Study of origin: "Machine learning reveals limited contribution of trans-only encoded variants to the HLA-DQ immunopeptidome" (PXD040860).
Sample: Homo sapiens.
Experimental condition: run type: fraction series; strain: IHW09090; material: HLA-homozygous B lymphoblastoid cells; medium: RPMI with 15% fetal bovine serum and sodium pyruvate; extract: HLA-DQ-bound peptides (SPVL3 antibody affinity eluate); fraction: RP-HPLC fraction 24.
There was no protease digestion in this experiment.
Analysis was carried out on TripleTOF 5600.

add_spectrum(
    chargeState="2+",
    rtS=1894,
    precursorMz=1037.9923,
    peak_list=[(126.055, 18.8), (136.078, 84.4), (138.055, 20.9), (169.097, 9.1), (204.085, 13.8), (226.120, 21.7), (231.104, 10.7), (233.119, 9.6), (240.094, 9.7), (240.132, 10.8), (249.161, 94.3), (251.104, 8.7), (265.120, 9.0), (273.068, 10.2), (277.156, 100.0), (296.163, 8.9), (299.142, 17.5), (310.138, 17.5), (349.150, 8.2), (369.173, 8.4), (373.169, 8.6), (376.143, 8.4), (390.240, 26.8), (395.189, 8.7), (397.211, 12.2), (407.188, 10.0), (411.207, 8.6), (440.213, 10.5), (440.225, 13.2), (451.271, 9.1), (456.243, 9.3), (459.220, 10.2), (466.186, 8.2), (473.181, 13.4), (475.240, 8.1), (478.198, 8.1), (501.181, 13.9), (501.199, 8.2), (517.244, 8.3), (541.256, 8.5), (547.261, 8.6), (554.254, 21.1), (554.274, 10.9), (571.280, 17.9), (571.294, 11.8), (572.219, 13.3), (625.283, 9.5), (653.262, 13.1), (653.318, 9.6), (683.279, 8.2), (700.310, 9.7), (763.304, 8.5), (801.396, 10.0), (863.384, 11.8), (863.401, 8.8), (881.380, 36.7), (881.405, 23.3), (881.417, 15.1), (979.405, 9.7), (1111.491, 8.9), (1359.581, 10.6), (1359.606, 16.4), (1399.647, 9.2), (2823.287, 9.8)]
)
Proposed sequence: YLLYYTEFTPTEKDEY
How sure: 90%
Error: +11.6 ppm
Intensity explained: 41%
Backbone bonds with an ion: 6 of 15
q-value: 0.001
Observed mass: 2073.970 Da
Fragment annotation: 136.078 (imm Y) | 249.161 (a2) | 265.120 (YT internal) | 277.156 (b2) | 390.240 (b3) | 554.254 (y4) | 683.279 (y5) | 863.384 (y7-H2O) | 881.380 (y7) | 1111.491 (y9-H2O) | 1359.606 (y11)